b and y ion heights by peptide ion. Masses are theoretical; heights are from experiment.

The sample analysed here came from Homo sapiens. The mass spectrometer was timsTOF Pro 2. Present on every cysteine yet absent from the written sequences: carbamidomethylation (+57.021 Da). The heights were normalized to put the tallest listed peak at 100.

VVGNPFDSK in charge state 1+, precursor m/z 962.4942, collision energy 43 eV
370.208 100 b4+
593.293 88 y5+
707.336 40 y6+
729.357 77 b7+
764.357 47 y7+
816.389 24 b8+
863.426 49 y8+

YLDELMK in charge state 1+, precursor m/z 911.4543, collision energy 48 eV
277.155 82 b2+
391.237 100 y3+
392.182 59 b3+
520.280 56 y4+
521.224 67 b4+
634.308 52 b5+
635.307 54 y5+

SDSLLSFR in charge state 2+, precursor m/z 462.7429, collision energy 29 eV
175.119 6 y1+
290.098 100 b3+
409.219 66 y3+
516.266 43 b5+
522.303 45 y4+
635.388 40 y5+
722.420 75 y6+
837.446 34 y7+

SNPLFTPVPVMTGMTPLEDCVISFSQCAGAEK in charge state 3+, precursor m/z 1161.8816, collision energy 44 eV
559.287 100 b5+
635.282 67 y6+
660.335 49 b6+
850.372 57 y8+
856.456 35 b8+
955.935 90 y17++
997.441 54 y9+
1084.473 75 y10+
1151.013 59 y21++
1197.557 87 y11+

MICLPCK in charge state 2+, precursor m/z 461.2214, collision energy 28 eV
245.132 79 b2+
307.143 60 y2+
404.196 93 y3+
405.162 84 b3+
517.280 100 y4+
677.311 90 y5+
790.395 79 y6+

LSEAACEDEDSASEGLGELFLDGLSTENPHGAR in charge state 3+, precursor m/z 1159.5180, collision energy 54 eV
401.203 61 b4+
472.240 79 b5+
537.289 83 y5+
651.332 73 y6+
683.839 71 y13++
761.313 35 b7+
780.375 45 y7+
876.340 30 b8+
881.422 36 y8+
906.947 37 y17++
968.454 49 y9+
1005.383 15 b9+
1100.037 50 y21++
1135.556 73 y22++
1138.560 37 y11+
1358.620 100 y26++
1513.739 31 y14+